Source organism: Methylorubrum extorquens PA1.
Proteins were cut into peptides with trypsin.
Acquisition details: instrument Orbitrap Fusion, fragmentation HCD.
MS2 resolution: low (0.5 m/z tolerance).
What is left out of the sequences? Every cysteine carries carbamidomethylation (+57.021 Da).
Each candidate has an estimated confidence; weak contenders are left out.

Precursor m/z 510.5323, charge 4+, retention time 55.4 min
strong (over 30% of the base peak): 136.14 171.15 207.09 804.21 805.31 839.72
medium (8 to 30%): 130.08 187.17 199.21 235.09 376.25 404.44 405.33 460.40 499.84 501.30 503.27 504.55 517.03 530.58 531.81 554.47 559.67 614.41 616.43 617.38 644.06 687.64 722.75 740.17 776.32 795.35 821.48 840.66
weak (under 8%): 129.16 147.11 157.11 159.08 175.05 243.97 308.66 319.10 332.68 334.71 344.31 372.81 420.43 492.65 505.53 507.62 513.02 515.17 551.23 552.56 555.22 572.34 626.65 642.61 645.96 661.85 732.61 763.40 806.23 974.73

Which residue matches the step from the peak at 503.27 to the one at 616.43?
The spacing of 113.16 matches leucine or isoleucine (L/I), whose residue mass is 113.08.

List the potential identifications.
- VVYAYSRPEWTALVTRK (99%)

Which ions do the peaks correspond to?
129.16 [y1-H2O], 136.14 [Y immonium], 147.11 [y1], 159.08 [W immonium], 171.15 [a2], 199.21 [b2], 404.44 [y3], 420.43 [b7(2+)], 503.27 [y4], 552.56 [y9(2+)], 616.43 [y5], 626.65 [b10(2+)], 687.64 [y6], 722.75 [y12(2+)], 804.21 [y13(2+)], 821.48 [b7-H2O], 839.72 [y14(2+)], 974.73 [y8]

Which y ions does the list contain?
y1, y3, y4, y5, y6, y8, y9, y12, y13 and y14.

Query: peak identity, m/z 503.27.
That peak, m/z 503.27, is y4: the last 4 residues (VTRK), charge 1+.

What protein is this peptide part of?
Putative aliphatic sulfonates-binding protein (KEC54_01430, A0AAX3WFX3), residues 105 to 121 (shared; other genes: 2).